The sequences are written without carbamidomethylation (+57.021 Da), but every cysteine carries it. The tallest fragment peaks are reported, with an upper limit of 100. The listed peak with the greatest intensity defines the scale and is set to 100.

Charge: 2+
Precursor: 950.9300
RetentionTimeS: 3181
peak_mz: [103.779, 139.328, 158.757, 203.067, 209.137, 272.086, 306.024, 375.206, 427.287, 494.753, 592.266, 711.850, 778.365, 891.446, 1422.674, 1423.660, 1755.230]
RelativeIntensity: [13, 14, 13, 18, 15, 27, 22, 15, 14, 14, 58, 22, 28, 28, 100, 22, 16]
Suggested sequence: DSSTSPGDYVLSVSENSR isolated at M+1
Match probability: 90%
Molecular formula: C77H122N22O34; Share of listed intensity explained: 64%; Cleavages seen: 5 of 17; Residues the ladder does not order: D1-S2, S3-S5, P6-V10, S12-V13, S14-R18
Fragment matches:
mz,ion
203.067,b2
272.086,b3-H2O
592.266,y5
711.850,y13^2
778.365,y7
891.446,y8
1422.674,y13

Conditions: Material from Homo sapiens was analysed. The study asks whether proteolytic degradation of podocyte cytoskeletal proteins in kidneys donated after brain death relates to post-transplant graft dysfunction. Pooled donor kidney biopsies from suboptimal and good outcome groups were separated by SDS-PAGE, and gel lanes were cut into slices for protein topography and migration analysis (PROTOMAP). Each pool was run in two aliquot lanes. Sample details: run type: fraction series; material: kidney cortex biopsy, pooled; fraction: gel slice 20. Digestion enzyme: trypsin. Note that the instrument was Q Exactive HF.